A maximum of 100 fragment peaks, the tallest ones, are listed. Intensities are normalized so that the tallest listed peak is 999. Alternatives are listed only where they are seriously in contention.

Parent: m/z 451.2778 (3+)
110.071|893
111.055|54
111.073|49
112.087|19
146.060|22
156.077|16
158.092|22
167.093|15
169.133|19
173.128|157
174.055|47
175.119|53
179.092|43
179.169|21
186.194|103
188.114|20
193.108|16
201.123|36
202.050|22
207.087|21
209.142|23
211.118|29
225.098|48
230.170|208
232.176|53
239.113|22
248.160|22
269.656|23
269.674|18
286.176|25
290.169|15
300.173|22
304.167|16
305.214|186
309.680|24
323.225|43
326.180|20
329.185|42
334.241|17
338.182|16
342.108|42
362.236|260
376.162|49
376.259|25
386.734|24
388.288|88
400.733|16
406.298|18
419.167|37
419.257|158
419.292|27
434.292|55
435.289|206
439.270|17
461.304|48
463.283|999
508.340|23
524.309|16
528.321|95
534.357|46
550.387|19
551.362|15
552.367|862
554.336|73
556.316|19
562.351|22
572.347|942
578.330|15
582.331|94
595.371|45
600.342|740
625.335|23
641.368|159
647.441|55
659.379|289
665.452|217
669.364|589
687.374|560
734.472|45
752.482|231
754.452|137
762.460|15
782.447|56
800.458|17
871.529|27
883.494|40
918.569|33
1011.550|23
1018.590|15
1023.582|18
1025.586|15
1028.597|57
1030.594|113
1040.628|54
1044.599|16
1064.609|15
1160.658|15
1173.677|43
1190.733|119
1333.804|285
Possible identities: {"(+304.21)-GTHSLTK(+304.21)": "98%"}
Modified residues: a TMTpro tag on the N-terminus and a TMTpro tag on K7; Monoisotopic mass: 1350.8116 Da; Mass error: -0.1 ppm; Explained intensity: 72%; From protein: Cystatin-C (Cst3, P21460); Protein positions: 128-134; Protein's organism: Mus musculus; Precursor neutral mass: 1350.812 Da
Ions assigned: 463.283 (b2); 572.347 (a3); 110.071 (imm. H); 552.367 (y2); 600.342 (b3); 669.364 (b4-H2O); 687.374 (b4); 659.379 (a4); 362.236 (b1); 752.482 (y4); 665.452 (y3); 435.289 (a2); 305.214 (tag ion); 173.128 (internal SL-CO); 582.331 (b3-H2O); 782.447 (b5-H2O); 434.292 (y1-NH3); 647.441 (y3-H2O); 111.073 (imm. H iso1); 225.098 (internal HS); 534.357 (y2-H2O); 734.472 (y4-H2O); 883.494 (b6-H2O); 201.123 (internal SL); 211.118 (internal TH-CO); 871.529 (y5-H2O); 239.113 (internal TH); 207.087 (internal HS-H2O); 800.458 (b5); 334.241 (a1); 338.182 (internal HSL); 400.733 (b5++)

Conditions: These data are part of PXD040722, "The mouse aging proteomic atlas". Sample from Mus musculus. The sample: strain: C57BL/6J; genotype: wild type; mixed in run: ages 6, 15, 24 and 30 months. The proteins had been digested by trypsin. The mass spectrometer used for acquisition was Orbitrap Fusion Lumos.